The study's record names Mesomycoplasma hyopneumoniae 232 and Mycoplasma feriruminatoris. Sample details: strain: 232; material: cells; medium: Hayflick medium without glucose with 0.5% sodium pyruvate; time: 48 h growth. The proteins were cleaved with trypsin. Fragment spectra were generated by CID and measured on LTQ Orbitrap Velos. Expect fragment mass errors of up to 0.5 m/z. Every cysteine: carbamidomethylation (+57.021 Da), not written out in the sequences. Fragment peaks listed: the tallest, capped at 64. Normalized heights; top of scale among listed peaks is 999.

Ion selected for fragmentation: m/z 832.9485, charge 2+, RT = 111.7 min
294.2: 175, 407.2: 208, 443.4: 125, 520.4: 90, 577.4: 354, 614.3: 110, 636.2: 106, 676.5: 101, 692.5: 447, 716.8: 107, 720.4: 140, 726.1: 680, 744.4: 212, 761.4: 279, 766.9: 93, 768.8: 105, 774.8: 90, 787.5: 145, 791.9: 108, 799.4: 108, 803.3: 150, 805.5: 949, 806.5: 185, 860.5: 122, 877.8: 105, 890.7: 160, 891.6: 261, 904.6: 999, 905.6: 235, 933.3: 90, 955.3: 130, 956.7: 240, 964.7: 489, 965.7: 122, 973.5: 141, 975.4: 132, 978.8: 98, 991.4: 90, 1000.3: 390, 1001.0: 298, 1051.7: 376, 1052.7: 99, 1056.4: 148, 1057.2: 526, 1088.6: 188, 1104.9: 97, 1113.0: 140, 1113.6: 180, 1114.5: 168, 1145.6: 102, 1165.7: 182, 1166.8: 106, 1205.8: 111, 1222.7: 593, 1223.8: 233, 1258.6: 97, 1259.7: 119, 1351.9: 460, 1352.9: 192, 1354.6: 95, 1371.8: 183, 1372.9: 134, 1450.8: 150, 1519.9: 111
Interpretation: DVVEGNFVLDGLLFK (secure)
Formula: C78H121N17O23
Calculated monoisotopic mass: 1663.8821 Da
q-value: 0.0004
Species: Mesomycoplasma hyopneumoniae
Peak labels: 294.2 is y2, 407.2 is y3, 443.4 is b4, 520.4 is y4, 577.4 is y5, 614.3 is b6, 676.5 is y12^2, 692.5 is y6, 726.1 is y13^2, 744.4 is b7-17, 761.4 is b7, 787.5 is y7-18, 805.5 is y7, 806.5 is y7 iso1, 860.5 is b8, 904.6 is y8, 905.6 is y8 iso1, 973.5 is b9, 1051.7 is y9, 1052.7 is y9 iso1, 1088.6 is b10, 1145.6 is b11, 1165.7 is y10, 1166.8 is y10 iso1, 1222.7 is y11, 1223.8 is y11 iso1, 1258.6 is b12, 1351.9 is y12, 1352.9 is y12 iso1, 1371.8 is b13, 1372.9 is b13 iso1, 1450.8 is y13